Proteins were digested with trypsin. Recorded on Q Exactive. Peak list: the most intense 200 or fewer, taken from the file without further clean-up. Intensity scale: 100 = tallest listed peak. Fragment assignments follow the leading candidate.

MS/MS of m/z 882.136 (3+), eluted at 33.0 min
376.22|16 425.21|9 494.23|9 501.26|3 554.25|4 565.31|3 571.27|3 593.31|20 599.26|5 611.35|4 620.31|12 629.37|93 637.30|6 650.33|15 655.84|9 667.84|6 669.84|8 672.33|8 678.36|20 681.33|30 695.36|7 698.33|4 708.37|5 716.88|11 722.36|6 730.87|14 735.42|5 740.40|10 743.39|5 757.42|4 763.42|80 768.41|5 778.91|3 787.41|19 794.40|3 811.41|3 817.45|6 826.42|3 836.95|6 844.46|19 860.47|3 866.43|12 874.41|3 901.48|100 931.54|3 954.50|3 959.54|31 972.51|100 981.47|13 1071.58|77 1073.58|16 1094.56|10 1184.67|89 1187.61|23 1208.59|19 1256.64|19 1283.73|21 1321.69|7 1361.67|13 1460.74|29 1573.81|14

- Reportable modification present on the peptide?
  Modified: yes (propionamide on C13).

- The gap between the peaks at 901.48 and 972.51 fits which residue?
  The gap comes to 71.03. The residue that fits is alanine (A), residue mass 71.04.

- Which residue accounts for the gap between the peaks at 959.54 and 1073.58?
  The residue mass of asparagine (N) is 114.04, which matches the gap of 114.04.

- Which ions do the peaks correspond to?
  - 376.22: y4
- 629.37: y7
- 757.42: y8
- 844.46: y9
- 901.48: y10
- 972.51: y11
- 1071.58: y12
- 1184.67: y13
- 1283.73: y14
- 593.31: b6
- 650.33: b7
- 763.42: b8
- 860.47: b9
- 959.54: b10
- 1073.58: b11
- 1187.61: b12
- 1361.67: b13
- 681.33: b13 2+
- 1460.74: b14
- 730.87: b14 2+
- 1573.81: b15
- 787.41: b15 2+
- 836.95: b16 2+
- 611.35: y7-H2O
- 740.40: y8-NH3
- 954.50: y11-H2O
- 672.33: b13-H2O 2+
- 722.36: b14-NH3 2+
- 778.91: b15-NH3 2+
- 565.31: a6
- 735.42: a8
- 931.54: a10
- 599.26: internal-PVNNC[Propionamide]
- 698.33: internal-PVNNC[Propionamide]V

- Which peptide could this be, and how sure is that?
  AAAEHIGLPVNNC[Propionamide]VLVAGSQPGVSAAK
Estimated confidence: high, 90%

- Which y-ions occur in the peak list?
  y4, y7, y8, y9, y10, y11, y12, y13 and y14.

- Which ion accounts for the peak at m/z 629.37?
  m/z 629.37 is labelled y7, which refers to the last 7 residues (PGVSAAK), charge 1+.

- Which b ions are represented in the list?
  b6, b7, b8, b9, b10, b11, b12, b13, b14, b15 and b16.

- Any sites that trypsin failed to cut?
  Zero missed sites.